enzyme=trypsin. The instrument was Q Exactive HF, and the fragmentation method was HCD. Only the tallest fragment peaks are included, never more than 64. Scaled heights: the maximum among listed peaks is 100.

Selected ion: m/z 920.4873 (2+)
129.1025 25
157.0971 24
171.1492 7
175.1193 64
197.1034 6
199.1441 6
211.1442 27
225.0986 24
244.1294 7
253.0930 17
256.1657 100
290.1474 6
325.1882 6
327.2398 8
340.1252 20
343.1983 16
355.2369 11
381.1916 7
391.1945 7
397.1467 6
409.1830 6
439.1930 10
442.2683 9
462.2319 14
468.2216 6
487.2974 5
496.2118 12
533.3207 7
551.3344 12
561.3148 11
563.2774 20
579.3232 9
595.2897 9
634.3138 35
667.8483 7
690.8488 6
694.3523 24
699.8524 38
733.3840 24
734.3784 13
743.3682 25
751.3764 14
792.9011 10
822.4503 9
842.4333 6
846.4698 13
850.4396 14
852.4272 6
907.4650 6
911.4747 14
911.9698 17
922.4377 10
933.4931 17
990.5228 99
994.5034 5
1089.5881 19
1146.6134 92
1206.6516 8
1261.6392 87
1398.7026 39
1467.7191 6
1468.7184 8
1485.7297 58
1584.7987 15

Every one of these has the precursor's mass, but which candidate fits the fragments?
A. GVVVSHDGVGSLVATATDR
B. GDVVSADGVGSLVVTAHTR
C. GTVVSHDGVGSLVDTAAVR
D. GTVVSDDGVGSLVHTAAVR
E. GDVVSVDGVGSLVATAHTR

A
Per candidate, the matched b and y ions number 31 for A, 1 for B, 2 for C, 1 for D and 1 for E.

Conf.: 0.99
Explained peaks: 129.10: a2, 157.10: b2, 171.15: int. VV-CO, 175.12: y1, 197.10: int. SH-CO, 199.14: int. VV, 225.10: int. SH, 244.13: int. VGS, 253.09: int. HD, 256.17: b3, 290.15: y2, 327.24: a4, 340.13: int. SHD, 343.20: int. VATA, 355.24: b4, 391.19: y3, 397.15: int. SHDG, 409.18: int. HDGV, 439.19: int. VSHD, 442.27: b5, 462.23: y4, 551.33: a6, 561.31: b6-H2O, 563.28: y5, 579.32: b6, 634.31: y6, 690.85: y14-H2O++, 694.35: b7, 699.85: y14++, 733.38: y7, 743.37: y15++, 751.38: b8, 792.90: y16++, 822.45: a9, 842.43: y17++, 846.47: y8, 850.44: b9, 907.47: b10, 911.47: precursor-H2O++, 911.97: precursor-NH3++, 933.49: y9, 990.52: y10, 994.50: b11, 1089.59: y11, 1146.61: y12, 1206.65: b13, 1261.64: y13, 1398.70: y14, 1467.72: y15-H2O, 1468.72: y15-NH3, 1485.73: y15, 1584.80: y16